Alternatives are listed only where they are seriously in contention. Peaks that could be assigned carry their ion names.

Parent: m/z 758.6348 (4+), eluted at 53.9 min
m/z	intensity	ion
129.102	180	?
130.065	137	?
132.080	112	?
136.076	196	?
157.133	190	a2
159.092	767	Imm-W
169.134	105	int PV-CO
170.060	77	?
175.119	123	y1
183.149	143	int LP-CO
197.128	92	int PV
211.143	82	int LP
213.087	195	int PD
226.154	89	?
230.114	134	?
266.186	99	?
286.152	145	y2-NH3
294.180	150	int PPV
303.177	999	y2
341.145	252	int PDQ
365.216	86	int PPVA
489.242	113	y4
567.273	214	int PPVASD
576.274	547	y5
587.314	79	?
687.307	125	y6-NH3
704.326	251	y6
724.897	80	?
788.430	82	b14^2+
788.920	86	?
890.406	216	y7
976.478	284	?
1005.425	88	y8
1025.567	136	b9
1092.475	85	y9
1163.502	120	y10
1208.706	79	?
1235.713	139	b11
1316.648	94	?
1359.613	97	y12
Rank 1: AIEERKANLPLPDQPPVASDWQSADQR
Chance of being right: 99%
Other contenders: nothing close
PTMs: none | Formula: C131H207N39O44 | Calculated mass: 3030.5159 Da | Precursor error: -1.9 ppm | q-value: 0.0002 | Order not shown by the fragments: A1-L9, P10-L11, P12-Q14, P16-V17, A24-D25

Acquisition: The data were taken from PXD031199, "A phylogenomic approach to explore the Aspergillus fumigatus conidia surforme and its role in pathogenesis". Sample details: material: conidial surface peptides (trypsin shaving); medium: potato dextrose agar. Enzymatic digestion was performed using trypsin. Mass spectrometer: Q Exactive HF.